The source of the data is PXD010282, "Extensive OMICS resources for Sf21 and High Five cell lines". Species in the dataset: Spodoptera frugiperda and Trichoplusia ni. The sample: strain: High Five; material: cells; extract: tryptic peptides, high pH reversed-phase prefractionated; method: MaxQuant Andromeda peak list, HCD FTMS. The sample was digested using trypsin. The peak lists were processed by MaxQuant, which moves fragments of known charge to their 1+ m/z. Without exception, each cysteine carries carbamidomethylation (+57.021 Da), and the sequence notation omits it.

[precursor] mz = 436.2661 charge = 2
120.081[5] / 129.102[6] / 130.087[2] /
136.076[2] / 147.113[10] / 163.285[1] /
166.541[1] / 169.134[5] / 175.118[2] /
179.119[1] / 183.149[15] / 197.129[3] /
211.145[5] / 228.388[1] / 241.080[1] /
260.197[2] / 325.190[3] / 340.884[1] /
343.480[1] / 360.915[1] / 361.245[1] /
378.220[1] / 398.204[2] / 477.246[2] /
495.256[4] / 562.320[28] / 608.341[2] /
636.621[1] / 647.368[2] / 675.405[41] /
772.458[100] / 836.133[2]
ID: VPLNSTLK [99%]
Formula: C39H70N10O12
Calculated mass: 870.5175 Da
Precursor error: +0.2 ppm
Matched intensity: 88%
Cleavages seen: 6 of 7
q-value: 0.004
Neutral mass: 870.518 Da
Peaks accounted for:
y1 +K 147.113
y2 +L 260.197
y3 +T 361.245
y5 +NS 562.320
y6 +L 675.405
y7 +P 772.458
b2 +VP 197.129
y1-18 129.102
y1-17 130.087
y7-17(2+) 378.220
b2-18 179.119
a2 169.134
int. PL-28 183.149
int. PL 211.145
int. PLN 325.190